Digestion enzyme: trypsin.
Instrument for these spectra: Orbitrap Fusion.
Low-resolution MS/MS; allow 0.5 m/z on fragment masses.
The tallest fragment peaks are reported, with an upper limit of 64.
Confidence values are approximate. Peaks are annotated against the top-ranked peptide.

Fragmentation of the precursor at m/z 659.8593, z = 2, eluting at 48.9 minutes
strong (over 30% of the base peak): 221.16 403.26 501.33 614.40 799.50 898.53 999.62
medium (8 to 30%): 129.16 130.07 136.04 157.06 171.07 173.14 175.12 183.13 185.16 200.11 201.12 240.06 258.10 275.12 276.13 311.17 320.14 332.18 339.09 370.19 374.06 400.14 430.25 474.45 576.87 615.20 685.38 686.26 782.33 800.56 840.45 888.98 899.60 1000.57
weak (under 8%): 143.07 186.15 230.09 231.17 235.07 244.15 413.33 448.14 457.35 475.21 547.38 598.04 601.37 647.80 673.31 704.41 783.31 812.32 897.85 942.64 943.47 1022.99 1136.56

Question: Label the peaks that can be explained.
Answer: 175.12 y1+ +R; 430.25 y4+ +PSA; 501.33 y5+ +A; 614.40 y6+ +I; 685.38 y7+ +A; 799.50 y8+ +N; 898.53 y9+ +V; 999.62 y10+ +T; 221.16 b2+ +YG; 320.14 b3+ +V; 157.06 y1-H2O+; 413.33 y4-NH3+; 403.26 b4-H2O+; 686.26 y7+ iso1; 800.56 y8+ iso1; 899.60 y9+ iso1; 1000.57 y10+ iso1

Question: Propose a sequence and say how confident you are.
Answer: YGVTVNAIAPSAR
Chance of being right: 0.99

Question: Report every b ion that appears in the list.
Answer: b2 and b3.

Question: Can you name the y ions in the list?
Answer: y1, y4, y5, y6, y7, y8, y9 and y10.

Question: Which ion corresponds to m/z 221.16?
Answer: m/z 221.16 is due to b2+, that is, the first 2 residues (YG), charge 1+.